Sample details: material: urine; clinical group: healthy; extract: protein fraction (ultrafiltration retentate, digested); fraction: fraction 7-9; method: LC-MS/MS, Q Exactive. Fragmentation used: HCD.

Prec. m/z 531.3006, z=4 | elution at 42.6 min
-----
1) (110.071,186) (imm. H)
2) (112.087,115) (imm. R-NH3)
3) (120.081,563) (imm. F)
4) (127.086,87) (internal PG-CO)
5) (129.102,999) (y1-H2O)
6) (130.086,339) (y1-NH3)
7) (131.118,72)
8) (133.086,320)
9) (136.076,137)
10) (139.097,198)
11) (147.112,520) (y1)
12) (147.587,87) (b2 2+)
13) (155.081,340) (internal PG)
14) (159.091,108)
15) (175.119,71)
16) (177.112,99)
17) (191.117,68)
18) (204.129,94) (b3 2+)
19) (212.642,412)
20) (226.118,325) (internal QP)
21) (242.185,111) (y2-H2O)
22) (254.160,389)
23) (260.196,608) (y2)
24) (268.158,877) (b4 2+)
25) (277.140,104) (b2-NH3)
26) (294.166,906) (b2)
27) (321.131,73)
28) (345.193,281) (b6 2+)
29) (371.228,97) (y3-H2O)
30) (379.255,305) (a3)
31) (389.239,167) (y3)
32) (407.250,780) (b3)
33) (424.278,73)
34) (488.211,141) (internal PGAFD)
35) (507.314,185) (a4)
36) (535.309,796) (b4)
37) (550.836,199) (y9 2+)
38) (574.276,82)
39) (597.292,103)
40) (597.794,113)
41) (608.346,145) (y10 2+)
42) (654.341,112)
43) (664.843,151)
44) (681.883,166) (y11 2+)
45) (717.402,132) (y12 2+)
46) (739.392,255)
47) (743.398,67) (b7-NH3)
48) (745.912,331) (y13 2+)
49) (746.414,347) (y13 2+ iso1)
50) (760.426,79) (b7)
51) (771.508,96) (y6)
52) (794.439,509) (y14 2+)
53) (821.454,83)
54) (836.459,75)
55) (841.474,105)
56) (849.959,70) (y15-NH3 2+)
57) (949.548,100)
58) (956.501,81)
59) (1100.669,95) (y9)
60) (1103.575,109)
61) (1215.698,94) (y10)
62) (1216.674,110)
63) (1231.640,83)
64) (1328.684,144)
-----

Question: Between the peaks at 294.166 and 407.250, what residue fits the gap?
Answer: The two peaks differ by 113.084; this matches leucine or isoleucine (L/I), residue mass 113.084.

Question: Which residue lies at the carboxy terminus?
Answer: Lysine, written K.

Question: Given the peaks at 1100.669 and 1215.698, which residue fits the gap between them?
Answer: Gap 115.029: aspartate (D), residue mass 115.027.

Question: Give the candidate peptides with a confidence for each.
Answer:
- RHIQPGAFDTLDRLLELK, probability 0.99